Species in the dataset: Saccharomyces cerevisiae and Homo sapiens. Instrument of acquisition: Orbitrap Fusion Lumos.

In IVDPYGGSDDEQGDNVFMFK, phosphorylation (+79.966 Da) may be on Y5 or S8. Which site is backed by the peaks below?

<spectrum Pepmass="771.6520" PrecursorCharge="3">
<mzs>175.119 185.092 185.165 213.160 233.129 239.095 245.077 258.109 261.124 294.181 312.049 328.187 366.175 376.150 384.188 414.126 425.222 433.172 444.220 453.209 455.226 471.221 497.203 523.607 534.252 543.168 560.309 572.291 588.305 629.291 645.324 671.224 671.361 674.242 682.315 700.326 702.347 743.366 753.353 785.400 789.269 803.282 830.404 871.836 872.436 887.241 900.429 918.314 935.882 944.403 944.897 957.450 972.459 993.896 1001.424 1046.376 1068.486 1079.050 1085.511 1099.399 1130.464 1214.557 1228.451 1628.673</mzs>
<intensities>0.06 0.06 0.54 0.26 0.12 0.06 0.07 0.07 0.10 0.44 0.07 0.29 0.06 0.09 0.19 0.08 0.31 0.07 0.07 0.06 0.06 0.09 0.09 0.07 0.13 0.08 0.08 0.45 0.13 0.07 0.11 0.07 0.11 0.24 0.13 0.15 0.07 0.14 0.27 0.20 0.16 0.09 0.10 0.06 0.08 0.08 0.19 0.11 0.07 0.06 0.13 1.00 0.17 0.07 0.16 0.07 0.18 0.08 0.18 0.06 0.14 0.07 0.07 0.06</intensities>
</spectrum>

The modification is on S8: IVDPYGGS(+79.97)DDEQGDNVFMFK. S8 accounts for b5 at 588.305, b6 at 645.324 and b7 at 702.347, which Y5 cannot do.

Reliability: secure
What each peak is: {"957.450": "y8", "185.165": "a2", "572.291": "y4", "294.181": "y2", "425.222": "y3", "328.187": "b3", "213.160": "b2", "785.400": "y6", "900.429": "y7", "1068.486": "y9-NH3", "1085.511": "y9", "1001.424": "b10-H3PO4", "1130.464": "b11-H3PO4", "944.897": "y17-H3PO4++ iso1", "534.252": "y9-H2O++", "588.305": "b5", "233.129": "int PY-CO", "671.361": "y5", "645.324": "b6", "261.124": "int PY", "376.150": "int DPY", "560.309": "a5", "702.347": "b7", "258.109": "int EQ", "1228.451": "b11", "1214.557": "y10", "245.077": "int DE", "433.172": "int DPYG", "944.403": "y17-H3PO4++", "1099.399": "b10"}